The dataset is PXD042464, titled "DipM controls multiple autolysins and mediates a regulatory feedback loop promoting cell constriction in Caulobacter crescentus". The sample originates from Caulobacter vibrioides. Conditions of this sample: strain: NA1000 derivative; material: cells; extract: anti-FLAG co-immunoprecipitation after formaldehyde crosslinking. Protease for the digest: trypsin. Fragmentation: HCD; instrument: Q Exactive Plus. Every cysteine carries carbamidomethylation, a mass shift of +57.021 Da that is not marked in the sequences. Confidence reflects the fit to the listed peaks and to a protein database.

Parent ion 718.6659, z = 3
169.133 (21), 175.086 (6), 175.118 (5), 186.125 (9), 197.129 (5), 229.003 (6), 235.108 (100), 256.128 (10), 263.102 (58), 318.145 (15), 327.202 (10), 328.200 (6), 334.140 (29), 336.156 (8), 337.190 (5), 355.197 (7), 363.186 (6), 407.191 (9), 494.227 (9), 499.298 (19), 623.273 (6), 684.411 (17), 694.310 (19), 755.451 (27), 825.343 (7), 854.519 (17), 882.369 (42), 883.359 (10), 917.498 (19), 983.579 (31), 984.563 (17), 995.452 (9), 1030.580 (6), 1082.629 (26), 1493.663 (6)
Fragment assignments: 186.13 internal GK, 235.11 a2, 263.10 b2, 328.20 internal AAGK, 334.14 b3, 363.19 y3, 494.23 y4, 623.27 y5, 694.31 y6, 825.34 y7, 882.37 y8, 995.45 y9, 1493.66 y14
Call: DFAAGKAPNSAELGMAEMSEK
Chance of being right: 99%
Calculated monoisotopic mass: 2152.9769 Da; Backbone bonds with an ion: 10 of 20; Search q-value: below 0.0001; Protein match: Phosphomethylpyrimidine synthase (thiC, B8GX84); Residues: 579-599; Protein's organism: Caulobacter vibrioides; Stretches of unproven order: D1-F2, A4-A7, P8-E12, S19-K21